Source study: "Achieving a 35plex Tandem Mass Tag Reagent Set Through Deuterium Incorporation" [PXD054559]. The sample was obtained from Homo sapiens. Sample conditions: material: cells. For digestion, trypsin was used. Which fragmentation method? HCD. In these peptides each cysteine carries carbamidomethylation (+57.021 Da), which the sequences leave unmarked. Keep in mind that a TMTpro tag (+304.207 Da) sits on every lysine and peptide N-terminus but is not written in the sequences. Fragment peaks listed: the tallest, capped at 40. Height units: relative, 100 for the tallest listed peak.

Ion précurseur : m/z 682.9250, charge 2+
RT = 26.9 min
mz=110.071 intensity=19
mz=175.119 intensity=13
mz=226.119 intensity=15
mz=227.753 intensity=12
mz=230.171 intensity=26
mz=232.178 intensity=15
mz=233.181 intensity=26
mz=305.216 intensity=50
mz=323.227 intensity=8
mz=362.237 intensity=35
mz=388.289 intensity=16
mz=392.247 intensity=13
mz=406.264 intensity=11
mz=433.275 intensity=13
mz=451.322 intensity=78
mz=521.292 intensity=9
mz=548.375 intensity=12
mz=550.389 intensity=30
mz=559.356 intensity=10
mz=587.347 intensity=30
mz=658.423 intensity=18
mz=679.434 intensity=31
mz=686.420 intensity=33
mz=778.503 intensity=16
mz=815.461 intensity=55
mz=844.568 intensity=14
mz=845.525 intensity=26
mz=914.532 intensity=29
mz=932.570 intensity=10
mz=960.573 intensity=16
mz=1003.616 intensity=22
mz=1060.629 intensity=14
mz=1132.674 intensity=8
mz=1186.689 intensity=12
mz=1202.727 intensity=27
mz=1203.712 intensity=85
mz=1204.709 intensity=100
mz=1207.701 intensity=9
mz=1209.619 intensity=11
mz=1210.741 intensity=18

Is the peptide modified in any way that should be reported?
No.

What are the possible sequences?
- GPQVEVK	probable

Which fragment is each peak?
intact tag 305.216, b1 362.237, y1 451.322, y2 550.389, a3 559.356, b3 587.347, a4 658.423, y3 679.434, b4 686.420, y4 778.503, b5 815.461, b6 914.532, y6 1003.616

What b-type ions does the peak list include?
b1, b3, b4, b5 and b6.

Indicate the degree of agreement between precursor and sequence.
Taking 682.9233 as the calculated m/z, the error equals +2.5 ppm.